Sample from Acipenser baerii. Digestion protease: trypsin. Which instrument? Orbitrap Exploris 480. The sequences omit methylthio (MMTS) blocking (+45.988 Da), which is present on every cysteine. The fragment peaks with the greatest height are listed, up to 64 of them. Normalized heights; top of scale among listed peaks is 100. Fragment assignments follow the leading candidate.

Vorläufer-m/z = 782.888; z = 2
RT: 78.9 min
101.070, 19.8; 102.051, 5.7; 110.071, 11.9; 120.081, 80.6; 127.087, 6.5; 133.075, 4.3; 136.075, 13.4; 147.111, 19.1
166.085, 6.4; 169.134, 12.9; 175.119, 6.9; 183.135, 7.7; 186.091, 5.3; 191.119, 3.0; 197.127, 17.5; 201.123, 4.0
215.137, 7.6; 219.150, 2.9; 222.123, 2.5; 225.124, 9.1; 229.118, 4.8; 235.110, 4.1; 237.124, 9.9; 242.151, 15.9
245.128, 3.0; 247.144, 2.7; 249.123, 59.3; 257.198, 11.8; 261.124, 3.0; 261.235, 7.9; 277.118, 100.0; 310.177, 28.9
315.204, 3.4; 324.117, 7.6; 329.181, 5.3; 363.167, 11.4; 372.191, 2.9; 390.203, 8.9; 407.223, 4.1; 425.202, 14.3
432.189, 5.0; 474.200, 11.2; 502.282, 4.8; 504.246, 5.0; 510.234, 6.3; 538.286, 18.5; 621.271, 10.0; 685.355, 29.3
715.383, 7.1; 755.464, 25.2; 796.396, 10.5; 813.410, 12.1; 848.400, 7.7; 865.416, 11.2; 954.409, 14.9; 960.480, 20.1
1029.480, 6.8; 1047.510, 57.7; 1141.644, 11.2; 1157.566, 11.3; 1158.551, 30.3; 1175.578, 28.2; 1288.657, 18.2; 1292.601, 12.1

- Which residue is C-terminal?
  Lysine [K].

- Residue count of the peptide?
  Its length is 12 residues.

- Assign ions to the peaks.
  - y1+, 147.111
- y2+, 310.177
- y3+, 425.202
- y4+, 538.286
- y5+, 685.355
- y6+, 813.410
- y7+, 960.480
- y8+, 1047.510
- y9+, 1175.578
- y10+, 1288.657
- b2+, 277.118
- b3+, 390.203
- y6-NH3+, 796.396
- y9-H2O+, 1157.566
- y9-NH3+, 1158.551
- b3-H2O+, 372.191
- a2+, 249.123
- internal LD-CO, 201.123
- internal LD, 229.118
- internal IQ, 242.151
- internal IQS, 329.181
- internal QSF, 363.167
- internal QFLD, 504.246
- internal SFQF, 510.234
- imm Q, 101.070
- imm F, 120.081
- imm Y, 136.075

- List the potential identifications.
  {"FEIQSFQFLDYK": 0.99}